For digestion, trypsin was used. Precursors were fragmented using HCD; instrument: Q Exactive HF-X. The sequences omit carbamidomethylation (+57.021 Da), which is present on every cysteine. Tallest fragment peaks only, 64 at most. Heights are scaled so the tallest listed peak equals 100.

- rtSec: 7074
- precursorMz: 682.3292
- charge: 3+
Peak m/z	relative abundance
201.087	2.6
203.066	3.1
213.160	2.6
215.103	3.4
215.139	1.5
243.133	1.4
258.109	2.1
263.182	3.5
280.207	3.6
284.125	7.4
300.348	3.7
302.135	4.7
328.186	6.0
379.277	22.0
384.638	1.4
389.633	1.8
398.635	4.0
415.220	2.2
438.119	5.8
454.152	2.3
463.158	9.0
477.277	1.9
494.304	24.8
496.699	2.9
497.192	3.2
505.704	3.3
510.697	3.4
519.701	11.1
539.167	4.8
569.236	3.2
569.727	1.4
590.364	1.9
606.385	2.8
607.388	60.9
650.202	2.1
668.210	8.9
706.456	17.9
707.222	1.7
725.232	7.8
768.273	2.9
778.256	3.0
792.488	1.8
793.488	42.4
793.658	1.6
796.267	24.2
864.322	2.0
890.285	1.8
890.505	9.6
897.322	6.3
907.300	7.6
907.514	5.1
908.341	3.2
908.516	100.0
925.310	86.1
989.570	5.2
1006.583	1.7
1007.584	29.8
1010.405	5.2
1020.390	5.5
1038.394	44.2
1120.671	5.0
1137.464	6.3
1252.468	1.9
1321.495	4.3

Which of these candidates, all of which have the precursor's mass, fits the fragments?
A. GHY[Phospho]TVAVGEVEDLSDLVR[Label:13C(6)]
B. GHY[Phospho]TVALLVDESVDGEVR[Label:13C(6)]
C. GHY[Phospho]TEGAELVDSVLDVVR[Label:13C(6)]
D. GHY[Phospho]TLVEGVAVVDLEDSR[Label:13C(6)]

Option: C; peptide: GHY[Phospho]TEGAELVDSVLDVVR[Label:13C(6)]. The matched b and y ions number 3 for A, 3 for B, 21 for C and 2 for D.

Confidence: 0.99
Peak identities:
908.516  y8
925.310  b8
607.388  y5
1038.394  b9
793.488  y7
1007.584  y9
494.304  y4
796.267  b7
379.277  y3
706.456  y6
519.701  b9^2
890.505  y8-18
463.158  b8^2
668.210  b5
725.232  b6
907.300  b8-18
284.125  int(VDS-18)
1137.464  b10
328.186  int(LVD)
438.119  b3
1020.390  b9-18
989.570  y9-18
1010.405  a9
1120.671  y10
539.167  b4
302.135  int(VDS)
398.635  b7^2
280.207  y2
263.182  y2-17
215.103  int(VD)
510.697  b9-18^2
569.236  b10^2
203.066  int(DS)
778.256  b7-18
768.273  a7
213.160  int(LV)
201.087  int(AE)
454.152  b8-18^2
415.220  int(LVDS)
258.109  int(EGA)
650.202  b5-18
477.277  y4-17
590.364  y5-17
389.633  b7-18^2
707.222  b6-18
215.139  int(EL-28)
243.133  int(EL)